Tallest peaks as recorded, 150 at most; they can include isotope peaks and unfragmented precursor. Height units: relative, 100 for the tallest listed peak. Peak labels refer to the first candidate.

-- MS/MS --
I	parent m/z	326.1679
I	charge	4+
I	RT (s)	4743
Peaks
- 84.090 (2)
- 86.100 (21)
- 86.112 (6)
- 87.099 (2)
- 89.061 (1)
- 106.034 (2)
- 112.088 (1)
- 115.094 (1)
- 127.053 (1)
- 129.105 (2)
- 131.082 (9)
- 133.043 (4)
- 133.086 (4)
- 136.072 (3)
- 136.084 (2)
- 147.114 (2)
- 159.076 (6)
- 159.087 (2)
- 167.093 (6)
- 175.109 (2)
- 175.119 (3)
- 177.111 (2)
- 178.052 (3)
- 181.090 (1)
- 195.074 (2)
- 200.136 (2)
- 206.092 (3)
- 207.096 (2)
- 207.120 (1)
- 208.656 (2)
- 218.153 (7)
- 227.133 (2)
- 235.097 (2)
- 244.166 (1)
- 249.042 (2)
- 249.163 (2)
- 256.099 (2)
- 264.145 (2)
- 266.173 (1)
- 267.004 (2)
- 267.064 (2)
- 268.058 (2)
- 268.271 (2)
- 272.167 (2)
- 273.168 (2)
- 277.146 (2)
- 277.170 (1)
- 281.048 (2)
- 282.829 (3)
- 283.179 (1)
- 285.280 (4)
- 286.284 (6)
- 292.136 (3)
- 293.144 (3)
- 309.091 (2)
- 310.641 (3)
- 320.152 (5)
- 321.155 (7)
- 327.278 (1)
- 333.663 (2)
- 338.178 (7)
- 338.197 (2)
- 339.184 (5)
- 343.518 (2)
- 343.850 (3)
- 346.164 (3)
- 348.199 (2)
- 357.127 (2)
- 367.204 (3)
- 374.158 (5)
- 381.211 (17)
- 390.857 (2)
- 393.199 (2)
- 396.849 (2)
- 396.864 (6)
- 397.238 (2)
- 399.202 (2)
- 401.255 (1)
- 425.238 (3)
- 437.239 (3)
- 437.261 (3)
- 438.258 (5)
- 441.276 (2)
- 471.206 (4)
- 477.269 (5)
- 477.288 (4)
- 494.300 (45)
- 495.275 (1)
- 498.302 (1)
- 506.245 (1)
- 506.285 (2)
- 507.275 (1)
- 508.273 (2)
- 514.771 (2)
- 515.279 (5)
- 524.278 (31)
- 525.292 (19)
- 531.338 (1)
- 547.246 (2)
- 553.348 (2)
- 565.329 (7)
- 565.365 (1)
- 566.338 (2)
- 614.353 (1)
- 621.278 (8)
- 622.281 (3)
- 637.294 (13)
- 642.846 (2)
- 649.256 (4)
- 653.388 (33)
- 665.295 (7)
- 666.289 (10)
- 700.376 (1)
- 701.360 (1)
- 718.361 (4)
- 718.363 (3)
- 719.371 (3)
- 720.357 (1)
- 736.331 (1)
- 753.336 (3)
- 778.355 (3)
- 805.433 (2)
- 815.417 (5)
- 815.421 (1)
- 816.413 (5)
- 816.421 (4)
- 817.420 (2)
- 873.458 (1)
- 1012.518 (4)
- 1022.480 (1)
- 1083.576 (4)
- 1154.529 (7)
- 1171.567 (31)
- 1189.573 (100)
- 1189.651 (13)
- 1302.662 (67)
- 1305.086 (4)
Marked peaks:
175.119,y1 +R
338.178,y2 +Y
437.261,y3 +V
524.278,y4 +S
718.363,y5 +H[Carbamidomethyl]
815.417,y6 +P
514.771,y8^2 +GR
343.518,y8^3
396.864,y9^3 +C[Carbamidomethyl]
778.355,b6
321.155,y2-NH3
506.285,y4-H2O
399.202,y6-H2O^2
477.269,y7-H2O^2
506.245,y8-NH3^2
1171.567,y9-NH3
112.088,R-NH3 immonium
133.043,C(cam) immonium
719.371,y5 M+1
816.413,y6 M+1
816.421,y6 M+1
817.420,y6 M+2
Candidates, best first: {"IC[Carbamidomethyl]GRPH[Carbamidomethyl]SVYR": 0.90}
Monoisotopic mass: 1300.6459 Da | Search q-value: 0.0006 | Species: Helicobacter pylori | Precursor neutral mass: 1300.642 Da | Residues the ladder does not order: G3-R4

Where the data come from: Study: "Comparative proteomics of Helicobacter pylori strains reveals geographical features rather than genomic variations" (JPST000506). The study profiles the whole proteomes of 7 Helicobacter pylori strains by LC-MS/MS. It searches the data against a non-redundant tryptic peptide database built from 52 sequenced H. pylori genomes, so that strains without a sequenced genome can also be analysed. Strains are clustered by proteome profile and compared with genome-based clustering, and phosphorylation sites are identified. Sample details: organism: Helicobacter pylori. Proteins were cut into peptides with trypsin.